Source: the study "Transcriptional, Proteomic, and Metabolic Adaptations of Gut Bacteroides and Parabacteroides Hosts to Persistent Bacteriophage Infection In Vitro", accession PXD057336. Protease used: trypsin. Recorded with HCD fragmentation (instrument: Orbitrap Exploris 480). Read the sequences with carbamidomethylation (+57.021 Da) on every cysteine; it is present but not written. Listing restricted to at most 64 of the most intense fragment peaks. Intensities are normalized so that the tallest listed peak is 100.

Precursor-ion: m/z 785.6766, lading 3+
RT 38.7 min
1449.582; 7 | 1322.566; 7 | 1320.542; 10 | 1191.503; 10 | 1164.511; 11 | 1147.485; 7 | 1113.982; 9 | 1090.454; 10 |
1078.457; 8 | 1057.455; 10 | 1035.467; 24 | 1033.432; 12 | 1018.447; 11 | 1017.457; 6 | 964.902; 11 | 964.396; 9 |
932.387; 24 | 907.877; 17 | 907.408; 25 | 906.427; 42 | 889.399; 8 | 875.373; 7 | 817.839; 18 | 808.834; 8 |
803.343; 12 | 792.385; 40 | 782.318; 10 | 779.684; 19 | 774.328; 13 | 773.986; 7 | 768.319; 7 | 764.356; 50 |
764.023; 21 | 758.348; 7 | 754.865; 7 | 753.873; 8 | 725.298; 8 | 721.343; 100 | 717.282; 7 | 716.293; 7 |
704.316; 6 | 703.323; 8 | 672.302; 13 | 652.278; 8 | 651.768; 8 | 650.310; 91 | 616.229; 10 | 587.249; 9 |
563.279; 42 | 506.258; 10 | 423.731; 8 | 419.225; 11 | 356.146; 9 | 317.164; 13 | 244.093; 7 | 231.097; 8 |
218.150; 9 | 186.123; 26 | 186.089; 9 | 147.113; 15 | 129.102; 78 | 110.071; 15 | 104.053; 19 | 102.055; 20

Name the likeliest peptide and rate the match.
MGKPEEMETGTEENAASGSGNTK
Certainty: 0.99

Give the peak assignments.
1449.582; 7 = b13+ | 1322.566; 7 = none | 1320.542; 10 = b12+ | 1191.503; 10 = b11+ | 1164.511; 11 = y12+ | 1147.485; 7 = y12-NH3+ | 1113.982; 9 = none | 1090.454; 10 = b10+ |
1078.457; 8 = none | 1057.455; 10 = none | 1035.467; 24 = y11+ | 1033.432; 12 = b9+ | 1018.447; 11 = y11-NH3+ | 1017.457; 6 = y11-H2O+ | 964.902; 11 = none | 964.396; 9 = none |
932.387; 24 = b8+ | 907.877; 17 = none | 907.408; 25 = none | 906.427; 42 = y10+ | 889.399; 8 = y10-NH3+ | 875.373; 7 = none | 817.839; 18 = b15++ | 808.834; 8 = b15-H2O++ |
803.343; 12 = b7+ | 792.385; 40 = y9+ | 782.318; 10 = b14++ | 779.684; 19 = none | 774.328; 13 = none | 773.986; 7 = none | 768.319; 7 = y16-NH3++ | 764.356; 50 = none |
764.023; 21 = none | 758.348; 7 = none | 754.865; 7 = none | 753.873; 8 = none | 725.298; 8 = b13++ | 721.343; 100 = y8+ | 717.282; 7 = none | 716.293; 7 = b13-H2O++ |
704.316; 6 = y8-NH3+ | 703.323; 8 = none | 672.302; 13 = b6+ | 652.278; 8 = none | 651.768; 8 = b12-H2O++ | 650.310; 91 = y7+ | 616.229; 10 = int PEEME | 587.249; 9 = b11-H2O++ |
563.279; 42 = y6+ | 506.258; 10 = y5+ | 423.731; 8 = none | 419.225; 11 = y4+ | 356.146; 9 = int PEE | 317.164; 13 = b3+ | 244.093; 7 = int EN | 231.097; 8 = int ET |
218.150; 9 = none | 186.123; 26 = int GK | 186.089; 9 = int NA | 147.113; 15 = y1+ | 129.102; 78 = y1-H2O+ | 110.071; 15 = none | 104.053; 19 = imm M | 102.055; 20 = imm E

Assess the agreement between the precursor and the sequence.
Using the theoretical m/z of 785.6740, one obtains an error of +3.3 ppm.

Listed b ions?
b3, b6, b7, b8, b9, b10, b11, b12, b13, b14 and b15.